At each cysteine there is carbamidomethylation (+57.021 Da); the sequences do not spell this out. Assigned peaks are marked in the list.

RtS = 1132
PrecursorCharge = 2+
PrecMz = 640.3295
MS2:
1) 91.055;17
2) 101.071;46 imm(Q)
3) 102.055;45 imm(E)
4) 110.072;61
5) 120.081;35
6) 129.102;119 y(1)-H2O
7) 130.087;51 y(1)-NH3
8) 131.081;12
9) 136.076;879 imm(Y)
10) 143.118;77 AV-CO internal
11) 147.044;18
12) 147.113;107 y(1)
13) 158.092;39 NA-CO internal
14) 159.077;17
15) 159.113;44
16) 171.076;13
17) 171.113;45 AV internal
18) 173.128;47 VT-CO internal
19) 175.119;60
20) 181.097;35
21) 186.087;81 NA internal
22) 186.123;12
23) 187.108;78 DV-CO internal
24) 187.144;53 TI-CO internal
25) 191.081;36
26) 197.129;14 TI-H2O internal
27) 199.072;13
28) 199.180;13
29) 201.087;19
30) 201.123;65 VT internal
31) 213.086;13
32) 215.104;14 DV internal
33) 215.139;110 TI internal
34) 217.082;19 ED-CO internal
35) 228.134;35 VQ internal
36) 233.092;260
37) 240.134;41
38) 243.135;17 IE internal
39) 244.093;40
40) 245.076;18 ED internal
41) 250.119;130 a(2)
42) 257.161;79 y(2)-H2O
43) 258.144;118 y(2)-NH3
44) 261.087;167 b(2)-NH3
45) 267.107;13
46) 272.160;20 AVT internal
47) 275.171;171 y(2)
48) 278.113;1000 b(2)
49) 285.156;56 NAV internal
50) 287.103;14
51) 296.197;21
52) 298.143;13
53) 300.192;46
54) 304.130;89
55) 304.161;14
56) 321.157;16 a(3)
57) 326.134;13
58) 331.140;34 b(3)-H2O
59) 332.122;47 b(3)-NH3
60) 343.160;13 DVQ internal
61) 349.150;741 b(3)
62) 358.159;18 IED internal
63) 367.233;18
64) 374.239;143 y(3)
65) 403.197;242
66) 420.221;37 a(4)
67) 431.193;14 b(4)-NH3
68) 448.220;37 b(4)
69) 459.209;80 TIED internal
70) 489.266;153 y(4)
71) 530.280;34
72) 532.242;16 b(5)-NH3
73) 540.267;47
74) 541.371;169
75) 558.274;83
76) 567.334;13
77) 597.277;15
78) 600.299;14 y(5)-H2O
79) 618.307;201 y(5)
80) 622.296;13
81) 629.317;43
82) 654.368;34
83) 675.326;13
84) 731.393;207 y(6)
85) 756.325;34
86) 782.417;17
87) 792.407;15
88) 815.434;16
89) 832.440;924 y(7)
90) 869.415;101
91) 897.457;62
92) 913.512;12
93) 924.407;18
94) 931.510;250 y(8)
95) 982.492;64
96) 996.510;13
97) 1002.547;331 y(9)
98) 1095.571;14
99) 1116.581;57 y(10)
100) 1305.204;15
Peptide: YNAVTIEDVQK, 99%
Modifications: none; Monoisotopic mass: 1278.6456 Da; Mass error: -0.9 ppm; Explained intensity: 77%; Cleavages seen: 10 of 10; Order not shown by the fragments: none

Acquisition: Taxonomy: Homo sapiens. Conditions of this sample: run type: fraction series; strain: Hep3B; material: cells; health: hepatocellular carcinoma; method: Q Exactive, data-dependent LC-MS/MS; fraction: fraction 21. Precursors were fragmented using HCD.